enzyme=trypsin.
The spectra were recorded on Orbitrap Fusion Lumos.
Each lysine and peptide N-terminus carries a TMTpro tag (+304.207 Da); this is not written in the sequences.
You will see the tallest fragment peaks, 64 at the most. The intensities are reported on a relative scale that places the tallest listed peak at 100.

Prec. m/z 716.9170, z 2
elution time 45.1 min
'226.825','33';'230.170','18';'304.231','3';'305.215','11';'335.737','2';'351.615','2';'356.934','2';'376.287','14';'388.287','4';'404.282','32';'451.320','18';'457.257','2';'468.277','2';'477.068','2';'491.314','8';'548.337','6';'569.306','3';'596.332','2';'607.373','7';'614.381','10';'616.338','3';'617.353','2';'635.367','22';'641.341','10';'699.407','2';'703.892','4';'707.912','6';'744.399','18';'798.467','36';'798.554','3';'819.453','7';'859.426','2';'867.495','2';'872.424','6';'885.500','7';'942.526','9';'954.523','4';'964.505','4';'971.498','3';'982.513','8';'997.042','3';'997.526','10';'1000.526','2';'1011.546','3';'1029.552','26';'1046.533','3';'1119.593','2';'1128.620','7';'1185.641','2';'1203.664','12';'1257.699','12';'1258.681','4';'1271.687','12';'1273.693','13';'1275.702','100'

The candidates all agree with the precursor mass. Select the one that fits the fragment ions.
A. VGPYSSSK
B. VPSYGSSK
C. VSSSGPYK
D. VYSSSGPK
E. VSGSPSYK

Choice E, VSGSPSYK.

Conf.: 99%
Ion assignments:
451.320: y1 +K
614.381: y2 +Y
798.467: y4 +PS
885.500: y5 +S
942.526: y6 +G
1029.552: y7 +S
404.282: b1 +V
491.314: b2 +S
548.337: b3 +G
635.367: b4 +S
819.453: b6 +PS
982.513: b7 +Y
867.495: y5-H2O
1011.546: y7-H2O
617.353: b4-H2O
964.505: b7-H2O
376.287: a1
607.373: a4
954.523: a7
707.912: prec-H2O++
305.215: tag ion